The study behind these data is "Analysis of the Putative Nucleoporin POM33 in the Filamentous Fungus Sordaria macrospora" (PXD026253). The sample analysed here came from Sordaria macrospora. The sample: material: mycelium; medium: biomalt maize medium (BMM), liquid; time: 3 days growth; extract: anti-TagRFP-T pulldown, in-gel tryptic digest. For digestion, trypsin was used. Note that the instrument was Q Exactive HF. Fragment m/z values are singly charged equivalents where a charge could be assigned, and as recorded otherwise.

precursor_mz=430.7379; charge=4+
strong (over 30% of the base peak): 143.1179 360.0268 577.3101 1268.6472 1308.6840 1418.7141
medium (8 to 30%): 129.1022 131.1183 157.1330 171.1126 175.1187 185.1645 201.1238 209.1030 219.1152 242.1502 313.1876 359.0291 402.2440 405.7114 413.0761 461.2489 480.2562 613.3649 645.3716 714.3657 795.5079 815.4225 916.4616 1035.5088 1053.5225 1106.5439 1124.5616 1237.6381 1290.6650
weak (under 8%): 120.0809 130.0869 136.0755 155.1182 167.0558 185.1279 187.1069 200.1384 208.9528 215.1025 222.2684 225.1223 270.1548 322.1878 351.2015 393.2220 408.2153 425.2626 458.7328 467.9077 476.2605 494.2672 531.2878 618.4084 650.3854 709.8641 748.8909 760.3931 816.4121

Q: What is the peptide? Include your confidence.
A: AVLQALAHTTHPSAFR
Est. probability: 99%

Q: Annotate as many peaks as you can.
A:
120.0809,immonium F
143.1179,a2
157.1330,internal-AL-CO
171.1126,b2
175.1187,y1
185.1279,internal-AL
209.1030,internal-AH
242.1502,internal-LQ
313.1876,internal-LQA
322.1878,y2
393.2220,y3
408.2153,y7 2+
458.7328,y8 2+
480.2562,y4
577.3101,y5
650.3854,b7-NH3
709.8641,y13-H2O 2+
714.3657,y6
815.4225,y7
916.4616,y8
1035.5088,y9-H2O
1053.5225,y9
1106.5439,y10-H2O
1124.5616,y10
1237.6381,y11
1290.6650,y12-H2O
1308.6840,y12
1418.7141,y13-H2O

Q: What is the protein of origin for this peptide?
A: RGS domain-containing protein (SMACR_02882, A0A8S8ZIM5), residues 277 to 292.

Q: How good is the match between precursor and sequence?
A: The calculated value is m/z 430.7377, and the resulting error is +0.5 ppm.

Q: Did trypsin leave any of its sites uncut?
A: No site was missed.